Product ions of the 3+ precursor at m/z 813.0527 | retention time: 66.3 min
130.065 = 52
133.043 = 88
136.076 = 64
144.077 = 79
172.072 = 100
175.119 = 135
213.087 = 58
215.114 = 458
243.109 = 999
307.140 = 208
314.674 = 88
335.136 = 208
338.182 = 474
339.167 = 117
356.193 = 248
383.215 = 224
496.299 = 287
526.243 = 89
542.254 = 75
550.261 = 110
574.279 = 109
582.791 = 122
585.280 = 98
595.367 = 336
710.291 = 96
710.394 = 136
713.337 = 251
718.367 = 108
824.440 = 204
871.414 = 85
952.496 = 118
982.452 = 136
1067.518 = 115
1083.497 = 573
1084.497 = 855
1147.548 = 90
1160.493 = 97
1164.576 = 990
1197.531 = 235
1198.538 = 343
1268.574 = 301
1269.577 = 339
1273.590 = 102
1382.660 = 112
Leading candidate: [Carbamidomethyl]-NYLHQWTC[Carbamidomethyl]LPDQNDVIHAR - 90%
Modified residues: carbamidomethylation on the N-terminus and carbamidomethylation on C8 | Formula: C106H157N33O32S | Calculated monoisotopic mass: 2436.1393 Da | Error: -1.2 ppm | Explained intensity: 57% | Cleavages seen: 14 of 18 | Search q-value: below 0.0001 | Protein: Nebulin (Neb, A0A571BF58) | Order not fixed by the main ion series: L3-H4, W6-C8, H17-A18
Explained peaks:
ion	m/z
Imm-C(cam)	133.043
Imm-Y	136.076
a1	144.077
b1	172.072
y1	175.119
PD internal	213.087
QN-CO internal	215.114
QN internal	243.109
a2	307.140
b2	335.136
y3	383.215
y4	496.299
y10-NH3^2	574.279
y10^2	582.791
b4	585.280
y5	595.367
y6	710.394
b5	713.337
y7	824.440
y8	952.496
b7-H2O	982.452
y9	1067.518
y10-NH3	1147.548
b8	1160.493
y10	1164.576
b9	1273.590

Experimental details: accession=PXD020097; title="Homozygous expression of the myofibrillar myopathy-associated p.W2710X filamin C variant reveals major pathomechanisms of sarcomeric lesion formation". The material is from Mus musculus. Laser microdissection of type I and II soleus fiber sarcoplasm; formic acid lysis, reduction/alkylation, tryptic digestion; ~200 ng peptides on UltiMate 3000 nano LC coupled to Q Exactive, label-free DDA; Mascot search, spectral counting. Experimental condition: material: soleus muscle fiber sarcoplasm, laser-microdissected; extract: tryptic digest. Digest: trypsin. Acquisition instrument: Q Exactive.